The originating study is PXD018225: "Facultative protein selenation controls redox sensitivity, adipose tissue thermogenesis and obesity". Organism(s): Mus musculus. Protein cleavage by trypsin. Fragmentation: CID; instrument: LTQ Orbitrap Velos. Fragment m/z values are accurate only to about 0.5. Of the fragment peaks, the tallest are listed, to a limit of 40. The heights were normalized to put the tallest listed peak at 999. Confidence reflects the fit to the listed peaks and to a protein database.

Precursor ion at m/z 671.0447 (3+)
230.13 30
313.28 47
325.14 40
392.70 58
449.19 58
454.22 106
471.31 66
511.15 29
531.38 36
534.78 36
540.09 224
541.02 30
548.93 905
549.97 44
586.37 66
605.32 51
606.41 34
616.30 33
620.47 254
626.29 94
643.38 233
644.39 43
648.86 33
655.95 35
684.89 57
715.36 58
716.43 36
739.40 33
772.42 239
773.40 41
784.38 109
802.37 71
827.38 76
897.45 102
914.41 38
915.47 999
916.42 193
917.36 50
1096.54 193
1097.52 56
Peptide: [TMT6plex]-GDVDVSIPNIEGD[Dehydrated]LK[TMT6plex] (confidence 0.75)
Fragment ions:
915.47 b7
548.93 y8^2
620.47 b10^2
772.42 y5
643.38 y4
540.09 y8-H2O^2 or y8-NH3^2
1096.54 y8
916.42 b7 13C
784.38 b6-H2O
897.45 b7-H2O
626.29 y4-NH3
802.37 b6
471.31 y2-H2O
586.37 y3
715.36 b5
449.19 b7-H2O^2
684.89 b11^2
1097.52 y8 13C
605.32 y9^2
644.39 y4 13C
773.40 y5 13C
616.30 b4
648.86 y10^2